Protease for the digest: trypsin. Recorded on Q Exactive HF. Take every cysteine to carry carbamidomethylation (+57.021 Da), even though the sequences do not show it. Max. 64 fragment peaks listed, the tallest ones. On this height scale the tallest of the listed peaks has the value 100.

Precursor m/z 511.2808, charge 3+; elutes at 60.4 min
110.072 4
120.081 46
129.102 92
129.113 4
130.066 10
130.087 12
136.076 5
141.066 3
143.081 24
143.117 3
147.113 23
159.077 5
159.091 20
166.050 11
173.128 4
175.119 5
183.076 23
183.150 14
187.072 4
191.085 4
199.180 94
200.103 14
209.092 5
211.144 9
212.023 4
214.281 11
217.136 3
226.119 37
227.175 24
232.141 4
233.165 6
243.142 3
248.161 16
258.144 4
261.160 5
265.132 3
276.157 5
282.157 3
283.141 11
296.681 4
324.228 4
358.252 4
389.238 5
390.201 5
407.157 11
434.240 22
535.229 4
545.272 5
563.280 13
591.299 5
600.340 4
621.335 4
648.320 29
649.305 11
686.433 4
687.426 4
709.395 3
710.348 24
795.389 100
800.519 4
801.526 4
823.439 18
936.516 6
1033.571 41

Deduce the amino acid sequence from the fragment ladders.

At charge 3+, a precursor m/z of 511.2808 gives a neutral mass of 1530.821 Da.

We read the y series from the C-terminus, starting from water plus a proton (19.018):
y1 147.113: +128.095 = K
y2 248.161: +101.048 = T
y3 434.240: +186.079 = W
y4 563.280: +129.040 = E
y5 710.348: +147.068 = F
y6 823.439: +113.091 = L/I
y7 936.516: +113.077 = L/I
y8 1033.571: +97.055 = P
The gap from the last y ion to the whole peptide (MH+) is 498.26, which corresponds to unidentified residues

Take a proton (1.007) as the start and read the b series from the N-terminus:
b2 200.103: +199.096 = a gap consistent with A + Q
b ion 709.395: +509.292 = unidentified residues

Joining the ladders at b 200.103 and y 1033.571: 299.16 = a gap consistent with L/I + W

Together the steps give <199.096><299.16>PLLFEWTK, with each open stretch written as its mass. L stands for leucine or isoleucine, which have the same mass.

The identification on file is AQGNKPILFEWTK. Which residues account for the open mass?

The gap of 199.096 is AQ, calculated 199.096.
The gap of 299.16 is GNK, calculated 299.159.
The whole peptide comes to 1530.819 Da, against 1530.821 measured.

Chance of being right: 99%
Assigned peaks: [(147.113, "y1"), (248.161, "y2"), (434.240, "y3"), (563.280, "y4"), (710.348, "y5"), (823.439, "y6"), (936.516, "y7"), (1033.571, "y8"), (200.103, "b2"), (709.395, "b7"), (129.102, "y1-H2O"), (130.087, "y1-NH3"), (545.272, "y4-H2O"), (183.076, "b2-NH3"), (324.228, "int. PIL"), (390.201, "int. LFE"), (600.340, "int. PILFE"), (120.081, "imm F"), (159.091, "imm W")]